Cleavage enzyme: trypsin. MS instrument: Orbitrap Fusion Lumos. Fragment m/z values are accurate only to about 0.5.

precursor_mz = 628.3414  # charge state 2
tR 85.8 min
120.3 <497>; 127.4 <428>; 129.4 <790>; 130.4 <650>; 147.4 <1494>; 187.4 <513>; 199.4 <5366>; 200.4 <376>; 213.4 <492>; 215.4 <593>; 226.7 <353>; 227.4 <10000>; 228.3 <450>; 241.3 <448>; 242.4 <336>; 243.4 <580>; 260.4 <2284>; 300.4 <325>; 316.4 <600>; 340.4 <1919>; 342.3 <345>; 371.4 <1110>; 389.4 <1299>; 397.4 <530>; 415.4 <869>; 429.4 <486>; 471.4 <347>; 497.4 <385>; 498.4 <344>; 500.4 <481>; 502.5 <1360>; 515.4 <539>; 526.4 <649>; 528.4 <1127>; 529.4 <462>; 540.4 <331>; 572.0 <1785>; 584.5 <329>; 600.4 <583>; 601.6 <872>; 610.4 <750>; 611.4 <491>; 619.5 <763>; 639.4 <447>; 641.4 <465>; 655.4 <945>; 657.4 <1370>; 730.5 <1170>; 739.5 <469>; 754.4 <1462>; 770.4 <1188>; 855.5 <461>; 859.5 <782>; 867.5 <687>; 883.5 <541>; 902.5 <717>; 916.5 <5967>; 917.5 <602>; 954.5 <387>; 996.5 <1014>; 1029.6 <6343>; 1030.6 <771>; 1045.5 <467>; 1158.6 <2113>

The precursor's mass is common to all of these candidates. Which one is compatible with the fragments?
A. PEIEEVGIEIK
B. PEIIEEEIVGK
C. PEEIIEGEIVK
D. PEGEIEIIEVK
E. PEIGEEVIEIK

It is E, PEIGEEVIEIK. Per candidate, the matched b and y ions number 13 for A, 7 for B, 5 for C, 9 for D and 19 for E.

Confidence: very strong
Assigned peaks:
y1	147.4
y2	260.4
y3	389.4
y4	502.5
y5	601.6
y6	730.5
y7	859.5
y8	916.5
y9	1029.6
y9(2+)	515.4
y10	1158.6
b2	227.4
b3	340.4
b4	397.4
b5	526.4
b6	655.4
b7	754.4
b8	867.5
b9	996.5
y3-18	371.4
y5-17	584.5
a2	199.4
parent-18(2+)	619.5
y8 13C	917.5
y9 13C	1030.6